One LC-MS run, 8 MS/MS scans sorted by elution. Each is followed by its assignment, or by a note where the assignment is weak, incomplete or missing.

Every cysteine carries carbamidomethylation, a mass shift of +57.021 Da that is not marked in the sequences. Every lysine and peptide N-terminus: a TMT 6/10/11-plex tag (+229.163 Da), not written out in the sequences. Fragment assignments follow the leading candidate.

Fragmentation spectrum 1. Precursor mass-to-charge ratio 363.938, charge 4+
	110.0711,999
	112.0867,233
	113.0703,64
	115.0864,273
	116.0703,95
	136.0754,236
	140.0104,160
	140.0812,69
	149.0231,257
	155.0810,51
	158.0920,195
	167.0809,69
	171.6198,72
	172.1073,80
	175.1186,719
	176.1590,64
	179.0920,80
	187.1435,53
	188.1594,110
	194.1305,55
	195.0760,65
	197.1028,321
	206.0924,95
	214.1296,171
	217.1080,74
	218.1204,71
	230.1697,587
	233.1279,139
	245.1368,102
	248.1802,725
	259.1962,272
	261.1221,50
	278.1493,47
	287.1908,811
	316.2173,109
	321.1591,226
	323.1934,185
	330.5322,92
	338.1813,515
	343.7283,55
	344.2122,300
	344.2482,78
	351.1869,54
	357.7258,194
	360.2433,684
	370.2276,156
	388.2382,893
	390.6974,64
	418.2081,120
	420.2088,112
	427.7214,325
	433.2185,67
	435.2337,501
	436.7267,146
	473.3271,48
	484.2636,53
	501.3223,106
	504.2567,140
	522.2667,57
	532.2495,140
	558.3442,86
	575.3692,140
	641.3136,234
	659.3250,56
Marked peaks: 175.1186 [y1 +R]; 338.1813 [y2 +Y]; 435.2337 [y3 +P]; 218.1204 [y3^2]; 287.1908 [b1 +G]; 388.2382 [b2 +T]; 501.3223 [b3 +L]; 558.3442 [b4 +G]; 357.7258 [b5^2 +R]; 158.0920 [y1-NH3]; 418.2081 [y3-NH3]; 504.2567 [y4-H3PO4]; 641.3136 [y5-H3PO4]; 427.7214 [y7-H3PO4^2]; 484.2636 [y8-H3PO4^2]; 370.2276 [b2-H2O]; 259.1962 [a1]; 360.2433 [a2]; 473.3271 [a3]; 214.1296 [int. GR]; 233.1279 [int. PY-CO]; 261.1221 [int. PY]; 351.1869 [int. GRH]; 110.0711 [H immonium]; 112.0867 [R-NH3 immonium]; 136.0754 [Y immonium]; 230.1697 [cleaved tag]
Sequence: GTLGRHS(ph)PYR (near certain, 99%)
Mods: phosphorylation on S7; Calculated mass: 1451.7238 Da; Precursor neutral mass: 1451.723 Da; Order taken from the database: H6-S7

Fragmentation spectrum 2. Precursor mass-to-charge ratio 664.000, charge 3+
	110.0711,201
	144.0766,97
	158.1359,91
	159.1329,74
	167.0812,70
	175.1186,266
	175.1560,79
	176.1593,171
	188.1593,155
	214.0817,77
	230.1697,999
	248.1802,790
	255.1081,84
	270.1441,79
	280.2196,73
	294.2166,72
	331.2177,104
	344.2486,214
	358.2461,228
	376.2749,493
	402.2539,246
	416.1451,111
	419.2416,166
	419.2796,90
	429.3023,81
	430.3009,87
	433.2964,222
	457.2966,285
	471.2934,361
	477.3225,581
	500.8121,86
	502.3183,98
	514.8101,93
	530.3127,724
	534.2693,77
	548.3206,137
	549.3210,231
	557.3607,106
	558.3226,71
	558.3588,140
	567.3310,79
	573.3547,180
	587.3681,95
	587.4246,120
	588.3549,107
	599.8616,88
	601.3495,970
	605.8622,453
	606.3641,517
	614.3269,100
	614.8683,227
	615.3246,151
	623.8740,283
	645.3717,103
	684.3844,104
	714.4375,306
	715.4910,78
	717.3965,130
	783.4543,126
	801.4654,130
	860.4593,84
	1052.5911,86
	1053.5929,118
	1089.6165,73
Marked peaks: 376.2749 [y1 +K]; 477.3225 [y2 +T]; 606.3641 [y3 +E]; 331.2177 [b1 +T]; 402.2539 [b2 +A]; 530.3127 [b3 +Q]; 601.3495 [b4 +A]; 714.4375 [b5 +L]; 801.4654 [b6 +S]; 588.3549 [y3-H2O]; 717.3965 [y4-NH3]; 860.4593 [y6-H2O]; 783.4543 [b6-H2O]; 502.3183 [a3]; 573.3547 [a4]; 230.1697 [cleaved tag]
Sequence: TAQALSSGS(ph)GSQETK (toss-up, 40%); or TAQALSSGSGS(ph)QETK (long shot, 30%); or TAQALSS(ph)GSGSQETK (long shot, 25%)
Localization is not certain.
Precursor neutral mass: 1988.978 Da

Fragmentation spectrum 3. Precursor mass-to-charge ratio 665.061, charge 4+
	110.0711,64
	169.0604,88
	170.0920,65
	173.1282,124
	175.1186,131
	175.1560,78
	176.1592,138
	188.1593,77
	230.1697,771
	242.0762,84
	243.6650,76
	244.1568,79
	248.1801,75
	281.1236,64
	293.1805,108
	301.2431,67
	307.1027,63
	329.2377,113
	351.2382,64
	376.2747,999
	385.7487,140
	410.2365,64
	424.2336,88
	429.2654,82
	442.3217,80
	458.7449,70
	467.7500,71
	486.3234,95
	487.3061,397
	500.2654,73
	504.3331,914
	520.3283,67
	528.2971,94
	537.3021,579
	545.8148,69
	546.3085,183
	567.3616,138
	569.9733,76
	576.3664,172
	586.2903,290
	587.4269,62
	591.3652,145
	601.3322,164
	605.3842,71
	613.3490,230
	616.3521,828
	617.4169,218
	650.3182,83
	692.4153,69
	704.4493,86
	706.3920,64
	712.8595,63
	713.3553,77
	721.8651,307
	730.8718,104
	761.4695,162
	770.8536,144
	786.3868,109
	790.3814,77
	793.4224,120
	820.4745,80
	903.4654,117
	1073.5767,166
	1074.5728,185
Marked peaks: 376.2747 [y1 +K]; 504.3331 [y2 +Q]; 617.4169 [y3 +L]; 704.4493 [y4 +S]; 761.4695 [y5 +G]; 587.4269 [b1 +K]; 351.2382 [b2^2 +N]; 586.2903 [b6^2]; 650.3182 [b7^2 +Q]; 486.3234 [y2-H2O]; 487.3061 [y2-NH3]; 244.1568 [y2-NH3^2]; 385.7487 [b3-H3PO4^2]; 429.2654 [b4-H3PO4^2]; 537.3021 [b6-H3PO4^2]; 601.3322 [b7-H3PO4^2]; 770.8536 [b10-H3PO4^2]; 230.1697 [cleaved tag]
Sequence: KNS(ph)STDQGS(ph)DEEGSLQK (very likely, 90%); or KNSS(ph)TDQGS(ph)DEEGSLQK (long shot, 10%)
Localization is not certain.
Mods: phosphorylation on S3 and phosphorylation on S9; Calculated mass: 2656.2239 Da; Precursor neutral mass: 2656.215 Da; Order taken from the database: S3-D6, G8-E12

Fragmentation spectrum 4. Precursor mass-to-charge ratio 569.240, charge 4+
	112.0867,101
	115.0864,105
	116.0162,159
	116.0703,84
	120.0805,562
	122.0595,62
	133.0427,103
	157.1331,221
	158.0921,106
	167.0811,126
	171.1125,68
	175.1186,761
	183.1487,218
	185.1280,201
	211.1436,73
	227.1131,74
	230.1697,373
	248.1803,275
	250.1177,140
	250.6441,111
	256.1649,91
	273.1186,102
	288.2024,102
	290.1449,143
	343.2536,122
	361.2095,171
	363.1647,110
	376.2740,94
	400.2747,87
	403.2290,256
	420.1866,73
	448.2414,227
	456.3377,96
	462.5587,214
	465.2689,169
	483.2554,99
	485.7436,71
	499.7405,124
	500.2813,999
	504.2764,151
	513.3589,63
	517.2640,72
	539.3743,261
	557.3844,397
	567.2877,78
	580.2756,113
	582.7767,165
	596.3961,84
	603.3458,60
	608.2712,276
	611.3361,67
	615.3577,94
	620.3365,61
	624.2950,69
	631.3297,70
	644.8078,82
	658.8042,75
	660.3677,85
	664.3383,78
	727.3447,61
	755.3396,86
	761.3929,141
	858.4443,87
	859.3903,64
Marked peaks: 175.1186 [y1 +R]; 290.1449 [y2 +D]; 403.2290 [y3 +L]; 500.2813 [y4 +P]; 250.6441 [y4^2]; 361.2095 [b1 +M]; 448.2414 [b2 +S]; 608.2712 [b3 +C]; 755.3396 [b4 +F]; 499.7405 [b6^2 +SR]; 158.0921 [y1-NH3]; 273.1186 [y2-NH3]; 483.2554 [y4-NH3]; 582.7767 [b8-H3PO4^2]; 580.2756 [a3]; 727.3447 [a4]; 183.1487 [int. PL-CO]; 211.1436 [int. PL]; 112.0867 [R-NH3 immonium]; 120.0805 [F immonium]; 133.0427 [C(cam) immonium]; 230.1697 [cleaved tag]
Sequence: MSCFSRPS(ph)M(ox)SPT(ph)PLDR (long shot, 35%); or MSCFSRPSM(ox)S(ph)PT(ph)PLDR (long shot, 30%); or MSCFSRPS(ph)M(ox)S(ph)PTPLDR (long shot, 30%)
Localization is not certain.
Precursor neutral mass: 2272.931 Da

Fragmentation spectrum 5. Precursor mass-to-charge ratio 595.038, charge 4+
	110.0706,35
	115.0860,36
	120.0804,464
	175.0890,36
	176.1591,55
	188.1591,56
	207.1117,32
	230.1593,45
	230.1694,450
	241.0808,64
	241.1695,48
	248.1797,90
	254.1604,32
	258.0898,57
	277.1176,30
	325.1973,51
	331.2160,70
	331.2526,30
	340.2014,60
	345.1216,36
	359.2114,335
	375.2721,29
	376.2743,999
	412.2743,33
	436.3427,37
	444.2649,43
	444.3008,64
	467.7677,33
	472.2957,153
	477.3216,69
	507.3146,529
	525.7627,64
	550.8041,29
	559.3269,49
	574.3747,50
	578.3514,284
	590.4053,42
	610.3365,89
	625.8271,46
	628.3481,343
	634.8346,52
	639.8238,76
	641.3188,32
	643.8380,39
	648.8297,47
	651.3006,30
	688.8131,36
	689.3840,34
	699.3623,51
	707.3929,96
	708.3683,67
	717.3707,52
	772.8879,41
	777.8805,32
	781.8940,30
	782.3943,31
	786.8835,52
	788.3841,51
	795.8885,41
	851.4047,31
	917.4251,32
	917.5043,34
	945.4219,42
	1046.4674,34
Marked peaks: 376.2743 [y1 +K]; 507.3146 [y2 +M]; 254.1604 [y2^2]; 578.3514 [y3 +A]; 707.3929 [y4 +E]; 777.8805 [y11^2]; 359.2114 [b1 +E]; 472.2957 [b2 +I]; 559.3269 [b3 +S]; 525.7627 [b7^2]; 689.3840 [y4-H2O]; 628.3481 [b4-H3PO4]; 648.8297 [b10-H3PO4^2]; 688.8131 [b10-H2O^2]; 786.8835 [b12-H3PO4^2]; 851.4047 [b13-H3PO4^2]; 331.2160 [a1]; 444.3008 [a2]; 258.0898 [int. PC]; 277.1176 [int. FE]; 325.1973 [int. PAR]; 345.1216 [int. PCS]; 120.0804 [F immonium]; 230.1694 [cleaved tag]
Sequence: EISS(ph)PARPCSFEEAMK (very likely, 95%)
Mods: phosphorylation on S4; Calculated mass: 2376.1261 Da; Precursor neutral mass: 2376.123 Da; Order taken from the database: S4-P5, A6-R7, P8-E12

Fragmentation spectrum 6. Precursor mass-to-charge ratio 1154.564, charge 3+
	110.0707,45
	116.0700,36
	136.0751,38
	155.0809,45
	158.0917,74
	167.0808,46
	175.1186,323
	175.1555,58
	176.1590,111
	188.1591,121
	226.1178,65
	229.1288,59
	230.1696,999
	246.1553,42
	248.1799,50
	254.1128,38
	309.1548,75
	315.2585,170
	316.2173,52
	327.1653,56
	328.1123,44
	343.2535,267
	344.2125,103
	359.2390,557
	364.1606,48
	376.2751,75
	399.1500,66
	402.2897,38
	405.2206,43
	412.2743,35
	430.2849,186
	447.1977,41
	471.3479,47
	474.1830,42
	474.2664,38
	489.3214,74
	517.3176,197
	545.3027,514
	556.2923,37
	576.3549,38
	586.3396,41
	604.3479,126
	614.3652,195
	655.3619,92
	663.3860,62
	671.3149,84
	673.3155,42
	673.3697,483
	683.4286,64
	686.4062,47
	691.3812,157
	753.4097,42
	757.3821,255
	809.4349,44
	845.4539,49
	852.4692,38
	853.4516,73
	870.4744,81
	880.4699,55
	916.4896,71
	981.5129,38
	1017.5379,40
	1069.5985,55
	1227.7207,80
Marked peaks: 175.1186 [y1 +R]; 246.1553 [y2 +A]; 359.2390 [y3 +L]; 474.2664 [y4 +D]; 545.3027 [y5 +A]; 757.3821 [y7 +PD]; 1227.7207 [y9 +KL]; 614.3652 [y9^2]; 753.4097 [y11^2 +YD]; 853.4516 [y13^2 +AE]; 343.2535 [b1 +L]; 430.2849 [b2 +S]; 517.3176 [b3 +S]; 604.3479 [b4 +S]; 691.3812 [b5 +S]; 845.4539 [b7 +PG]; 916.4896 [b8 +A]; 1017.5379 [b9 +T]; 158.0917 [y1-NH3]; 229.1288 [y2-NH3]; 412.2743 [b2-H2O]; 586.3396 [b4-H2O]; 673.3697 [b5-H2O]; 315.2585 [a1]; 402.2897 [a2]; 489.3214 [a3]; 576.3549 [a4]; 663.3860 [a5]; 155.0809 [int. PG]; 226.1178 [int. PGA]; 327.1653 [int. PGAT]; 399.1500 [int. PDAD]; 471.3479 [int. KL]; 474.1830 [int. PSSSD]; 683.4286 [int. DKLP]; 136.0751 [Y immonium]; 230.1696 [cleaved tag]
Sequence: LSSSSPGATVS(ph)PSSSDAEYDKLPDADLAR (toss-up, 45%); or LSSSSPGATVSPSSS(ph)DAEYDKLPDADLAR (long shot, 20%); or LSSSSPGATVSPSS(ph)SDAEYDKLPDADLAR (long shot, 15%); or LSSSSPGATVSPS(ph)SSDAEYDKLPDADLAR (long shot, 15%)
Localization is not certain.
Precursor neutral mass: 3460.670 Da

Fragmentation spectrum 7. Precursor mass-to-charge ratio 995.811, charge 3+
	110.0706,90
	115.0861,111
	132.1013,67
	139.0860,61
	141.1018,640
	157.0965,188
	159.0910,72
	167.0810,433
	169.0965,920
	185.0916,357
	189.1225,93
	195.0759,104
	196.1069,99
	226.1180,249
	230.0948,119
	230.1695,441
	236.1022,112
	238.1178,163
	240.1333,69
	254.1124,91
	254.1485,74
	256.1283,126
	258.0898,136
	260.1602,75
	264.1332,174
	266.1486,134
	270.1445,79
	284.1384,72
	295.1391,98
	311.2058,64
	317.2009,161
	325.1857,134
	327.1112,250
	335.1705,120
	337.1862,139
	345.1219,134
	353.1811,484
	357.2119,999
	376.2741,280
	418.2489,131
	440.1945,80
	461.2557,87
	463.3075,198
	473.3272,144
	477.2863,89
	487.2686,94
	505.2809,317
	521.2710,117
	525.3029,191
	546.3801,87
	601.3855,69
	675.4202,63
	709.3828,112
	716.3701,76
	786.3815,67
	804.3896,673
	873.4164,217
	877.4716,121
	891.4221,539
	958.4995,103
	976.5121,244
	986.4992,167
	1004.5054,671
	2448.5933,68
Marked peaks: 132.1013 [y1 +L]; 189.1225 [y2 +G]; 260.1602 [y3 +A]; 357.2119 [y4 +P]; 525.3029 [y6 +PA]; 709.3828 [y8 +PS]; 877.4716 [y10 +PA]; 317.2009 [b1 +S]; 418.2489 [b2 +T]; 505.2809 [b3 +S]; 804.3896 [b6 +PSD]; 891.4221 [b7 +S]; 1004.5054 [b8 +L]; 487.2686 [b3-H2O]; 786.3815 [b6-H2O]; 873.4164 [b7-H2O]; 986.4992 [b8-H2O]; 477.2863 [a3]; 976.5121 [a8]; 226.1180 [int. PAG]; 238.1178 [int. SPA-H2O]; 240.1333 [int. APA]; 256.1283 [int. SPA]; 266.1486 [int. PAP]; 327.1112 [int. PCS-H2O]; 337.1862 [int. PAPA]; 345.1219 [int. PCS]; 353.1811 [int. SPAP]; 521.2710 [int. PAPSPA]; 230.1695 [cleaved tag]
Sequence: STSPSDSLPCSLAGSPAPS(ph)PAPSPAPAGL (toss-up, 60%); or STSPSDSLPCSLAGS(ph)PAPSPAPSPAPAGL (long shot, 30%)
Localization is not certain.
Precursor neutral mass: 2984.411 Da

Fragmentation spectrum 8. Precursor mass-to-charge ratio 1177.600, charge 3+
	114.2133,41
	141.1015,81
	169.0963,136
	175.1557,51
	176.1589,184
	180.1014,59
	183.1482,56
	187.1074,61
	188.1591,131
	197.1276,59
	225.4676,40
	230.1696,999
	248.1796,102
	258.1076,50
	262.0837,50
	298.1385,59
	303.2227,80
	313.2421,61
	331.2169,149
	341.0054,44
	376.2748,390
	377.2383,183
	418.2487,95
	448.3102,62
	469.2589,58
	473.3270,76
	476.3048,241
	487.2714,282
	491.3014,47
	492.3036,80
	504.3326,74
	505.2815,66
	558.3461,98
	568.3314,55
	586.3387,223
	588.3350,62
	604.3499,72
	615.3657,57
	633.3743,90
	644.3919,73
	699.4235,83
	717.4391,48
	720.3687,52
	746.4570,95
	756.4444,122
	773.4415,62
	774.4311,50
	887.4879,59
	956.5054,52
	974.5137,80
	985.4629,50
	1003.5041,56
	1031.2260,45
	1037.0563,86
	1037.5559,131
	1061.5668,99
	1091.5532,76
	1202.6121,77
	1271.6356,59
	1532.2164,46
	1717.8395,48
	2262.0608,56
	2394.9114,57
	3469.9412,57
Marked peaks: 376.2748 [y1 +K]; 504.3326 [y2 +Q]; 633.3743 [y3 +E]; 746.4570 [y4 +L]; 1061.5668 [y7 +GEE]; 774.4311 [y9^2 +EK]; 1037.0563 [y14^2]; 331.2169 [b1 +T]; 418.2487 [b2 +S]; 985.4629 [b7]; 615.3657 [y3-H2O]; 487.2714 [b3-H3PO4]; 586.3387 [b4-H3PO4]; 699.4235 [b5-H3PO4]; 756.4444 [b6-H3PO4]; 887.4879 [b7-H3PO4]; 974.5137 [b8-H3PO4]; 303.2227 [a1]; 230.1696 [cleaved tag]; 1037.5559 [y14^2+i]
Sequence: TSS(ph)VLGMSVESAPAVEEEKGEELEQK (toss-up, 60%); or TSSVLGMS(ph)VESAPAVEEEKGEELEQK (long shot, 35%)
Localization is not certain.
Precursor neutral mass: 3529.778 Da

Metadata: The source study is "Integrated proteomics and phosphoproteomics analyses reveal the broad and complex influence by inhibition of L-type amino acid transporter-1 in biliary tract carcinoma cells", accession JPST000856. organism=Homo sapiens. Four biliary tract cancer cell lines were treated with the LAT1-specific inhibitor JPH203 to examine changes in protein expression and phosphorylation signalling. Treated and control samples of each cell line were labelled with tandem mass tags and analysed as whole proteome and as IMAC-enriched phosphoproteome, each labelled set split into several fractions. Conditions of this sample: strain: KKU-100; material: biliary tract cancer cells; extract: IMAC phosphopeptide enrichment. The peptides come from proteins digested with trypsin. The measurements were made on Q Exactive.